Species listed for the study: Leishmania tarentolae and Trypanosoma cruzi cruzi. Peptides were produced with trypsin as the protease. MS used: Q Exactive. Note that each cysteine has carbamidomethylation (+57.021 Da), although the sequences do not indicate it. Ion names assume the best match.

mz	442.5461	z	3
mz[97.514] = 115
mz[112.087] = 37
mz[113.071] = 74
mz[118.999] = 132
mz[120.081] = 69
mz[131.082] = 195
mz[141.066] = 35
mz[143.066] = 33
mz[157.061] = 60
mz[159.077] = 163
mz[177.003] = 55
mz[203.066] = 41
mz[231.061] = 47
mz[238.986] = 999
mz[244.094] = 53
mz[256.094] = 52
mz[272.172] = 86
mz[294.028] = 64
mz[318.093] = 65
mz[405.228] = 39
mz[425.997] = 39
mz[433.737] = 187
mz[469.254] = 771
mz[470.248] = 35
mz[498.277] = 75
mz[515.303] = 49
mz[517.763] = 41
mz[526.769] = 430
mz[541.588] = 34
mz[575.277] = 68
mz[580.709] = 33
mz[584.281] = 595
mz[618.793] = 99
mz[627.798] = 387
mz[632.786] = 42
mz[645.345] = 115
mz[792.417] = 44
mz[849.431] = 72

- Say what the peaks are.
  272.172 -> y2, 515.303 -> y4, 405.228 -> y6^2+, 433.737 -> y7^2+, 469.254 -> y8^2+, 526.769 -> y9^2+, 584.281 -> y10^2+, 627.798 -> y11^2+, 159.077 -> b2, 498.277 -> y4-NH3, 645.345 -> y5-NH3, 792.417 -> y6-NH3, 849.431 -> y7-NH3, 517.763 -> y9-H2O^2+, 575.277 -> y10-H2O^2+, 618.793 -> y11-H2O^2+, 141.066 -> b2-H2O, 256.094 -> b3-H2O, 131.082 -> a2, 203.066 -> internal-SD, 231.061 -> internal-DD, 244.094 -> internal-DAG, 318.093 -> internal-SDD, 112.087 -> imm(R-NH3), 120.081 -> imm(F)

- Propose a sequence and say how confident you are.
  ASDDAGFFSRPR
Est. probability: 99%
Could also be: none close

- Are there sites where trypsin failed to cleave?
  The peptide contains none.

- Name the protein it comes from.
  Manganese/iron superoxide dismutase C-terminal domain-containing protein (ECC02_000050, A0A7J6YJ15, Trypanosoma cruzi), residues 125 to 136.

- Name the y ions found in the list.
  y2, y4, y6, y7, y8, y9, y10 and y11.

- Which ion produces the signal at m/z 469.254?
  mz=469.254; ion=y8^2+; description=the last 8 residues (AGFFSRPR), charge 2+